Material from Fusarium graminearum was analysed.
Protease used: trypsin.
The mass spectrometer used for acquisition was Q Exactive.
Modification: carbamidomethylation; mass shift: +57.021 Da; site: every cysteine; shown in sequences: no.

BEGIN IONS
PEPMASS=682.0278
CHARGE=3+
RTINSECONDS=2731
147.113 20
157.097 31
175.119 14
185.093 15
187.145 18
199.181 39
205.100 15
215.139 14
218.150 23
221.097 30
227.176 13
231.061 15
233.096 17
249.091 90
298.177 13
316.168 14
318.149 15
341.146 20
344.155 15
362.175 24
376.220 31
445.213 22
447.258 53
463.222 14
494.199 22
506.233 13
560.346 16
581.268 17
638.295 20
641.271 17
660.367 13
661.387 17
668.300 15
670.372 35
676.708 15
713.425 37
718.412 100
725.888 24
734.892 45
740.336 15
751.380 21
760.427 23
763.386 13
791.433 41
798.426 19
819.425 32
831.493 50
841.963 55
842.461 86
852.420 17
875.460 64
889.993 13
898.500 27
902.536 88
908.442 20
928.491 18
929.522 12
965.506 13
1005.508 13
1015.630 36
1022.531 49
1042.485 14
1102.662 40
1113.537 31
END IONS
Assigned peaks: y1 = 147.113 | y2 = 218.150 | y4 = 376.220 | y5 = 447.258 | y6 = 560.346 | y7 = 661.387 | y8 = 718.412 | y9 = 831.493 | y10 = 902.536 | y16++ = 734.892 | y17++ = 791.433 | y18++ = 841.963 | y19++ = 898.500 | b2 = 249.091 | b3 = 362.175 | b4 = 463.222 | y16-H2O++ = 725.888 | y19-NH3++ = 889.993 | b2-CH4SO = 185.093 | b3-CH4SO = 298.177 | b4-H2O = 445.213 | b10-H2O++ = 506.233 | a2 = 221.097 | TL-CO internal = 187.145 | TL internal = 215.139 | y18++ M+1 = 842.461
Possible peptides:
#1 M[Oxidation]TLTLGGDHSIAIGTIAGTAK, confident
PTMs: oxidation on M1
Chemical formula: C87H150N24O30S
Matched intensity: 53%
Backbone bonds with an ion: 13 of 20
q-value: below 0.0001
From protein: Arginase (FUG_LOCUS562260, A0A2H3H1L9)
Location: 106-126